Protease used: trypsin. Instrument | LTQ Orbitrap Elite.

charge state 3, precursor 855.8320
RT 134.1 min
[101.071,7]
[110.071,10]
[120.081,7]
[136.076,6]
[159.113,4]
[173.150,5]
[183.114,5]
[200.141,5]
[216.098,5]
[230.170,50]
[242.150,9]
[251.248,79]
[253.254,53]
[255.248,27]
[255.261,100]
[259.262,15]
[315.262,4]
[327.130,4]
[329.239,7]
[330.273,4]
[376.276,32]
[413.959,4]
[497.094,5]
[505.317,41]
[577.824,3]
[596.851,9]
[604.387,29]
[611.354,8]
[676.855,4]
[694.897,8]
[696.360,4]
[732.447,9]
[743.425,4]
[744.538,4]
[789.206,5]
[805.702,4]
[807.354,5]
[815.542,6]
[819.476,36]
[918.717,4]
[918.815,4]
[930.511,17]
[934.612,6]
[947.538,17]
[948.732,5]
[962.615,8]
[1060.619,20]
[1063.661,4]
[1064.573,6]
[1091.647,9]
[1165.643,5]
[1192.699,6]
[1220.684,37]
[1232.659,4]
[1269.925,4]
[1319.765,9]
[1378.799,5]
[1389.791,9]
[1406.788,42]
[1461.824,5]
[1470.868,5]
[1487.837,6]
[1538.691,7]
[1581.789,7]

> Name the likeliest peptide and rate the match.
(tmt)-VK(tmt)EFEEVSVLQSQVEK(tmt)
Confidence in the match: 99%

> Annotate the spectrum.
ion	m/z
y1+	376.28
y2+	505.32
y3+	604.39
y4+	732.45
y5+	819.48
y6+	947.54
y7+	1060.62
b1+	329.24
b3+	815.54
b4+	962.62
b5+	1091.65
b6+	1220.68
b7+	1319.77
b8+	1406.79
y6-NH3+	930.51
b8-H2O++	694.90
b9-H2O+	1487.84
a4+	934.61
a5+	1063.66
a6+	1192.70
a8+	1378.80
Imm-Q	101.07
Imm-F	120.08
whole tag	230.17